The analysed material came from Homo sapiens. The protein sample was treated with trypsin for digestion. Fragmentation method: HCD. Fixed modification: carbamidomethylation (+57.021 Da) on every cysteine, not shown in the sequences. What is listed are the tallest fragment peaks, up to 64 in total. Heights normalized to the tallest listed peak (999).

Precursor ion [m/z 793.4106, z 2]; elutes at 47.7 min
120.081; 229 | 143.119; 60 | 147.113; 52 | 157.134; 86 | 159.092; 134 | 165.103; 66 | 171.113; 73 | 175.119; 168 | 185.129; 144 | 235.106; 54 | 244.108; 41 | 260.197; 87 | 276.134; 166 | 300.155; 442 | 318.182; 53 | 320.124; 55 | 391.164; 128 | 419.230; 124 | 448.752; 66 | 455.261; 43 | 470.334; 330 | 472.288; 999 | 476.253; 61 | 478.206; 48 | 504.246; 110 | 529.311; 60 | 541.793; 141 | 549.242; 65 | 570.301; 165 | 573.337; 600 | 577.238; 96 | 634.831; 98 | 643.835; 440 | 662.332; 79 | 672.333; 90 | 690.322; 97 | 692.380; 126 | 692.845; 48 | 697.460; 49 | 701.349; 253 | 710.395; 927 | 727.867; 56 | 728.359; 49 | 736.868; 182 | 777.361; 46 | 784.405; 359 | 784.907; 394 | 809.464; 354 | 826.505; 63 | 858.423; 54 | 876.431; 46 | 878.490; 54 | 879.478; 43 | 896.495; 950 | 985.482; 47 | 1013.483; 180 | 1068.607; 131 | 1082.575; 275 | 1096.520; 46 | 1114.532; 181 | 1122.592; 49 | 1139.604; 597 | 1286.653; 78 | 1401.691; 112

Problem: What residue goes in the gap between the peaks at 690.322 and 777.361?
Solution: The two peaks differ by 87.039; this matches serine (S), residue mass 87.032.

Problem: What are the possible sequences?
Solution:
  IADFGWSVHTPSLR (secure, 99%)

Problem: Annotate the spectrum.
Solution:
immonium F: 120.081
a2: 157.134
immonium W: 159.092
y1: 175.119
b2: 185.129
GW internal: 244.108
b3: 300.155
DFG internal: 320.124
ADFG internal: 391.164
y8 2+: 448.752
y4-NH3: 455.261
y4: 472.288
a5: 476.253
FGWS internal: 478.206
b5: 504.246
y9 2+: 541.793
y10 2+: 570.301
y5: 573.337
y11-H2O 2+: 634.831
y11 2+: 643.835
a6: 662.332
b6: 690.322
y6-H2O: 692.380
y12 2+: 701.349
y6: 710.395
y13-H2O 2+: 727.867
y13-NH3 2+: 728.359
y13 2+: 736.868
b7: 777.361
precursor-H2O 2+: 784.405
precursor-H2O 2+ 13C: 784.907
y7: 809.464
b8-H2O: 858.423
b8: 876.431
y8-H2O: 878.490
y8: 896.495
b9: 1013.483
y9: 1082.575
b10-H2O: 1096.520
b10: 1114.532
y10: 1139.604
y11: 1286.653
y12: 1401.691

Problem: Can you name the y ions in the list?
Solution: y1, y4, y5, y6, y7, y8, y9, y10, y11, y12 and y13.

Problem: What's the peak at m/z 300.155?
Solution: At m/z 300.155 the ion is b3, which denotes the first 3 residues (IAD), charge 1+.

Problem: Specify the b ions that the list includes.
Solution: b2, b3, b5, b6, b7, b8, b9 and b10.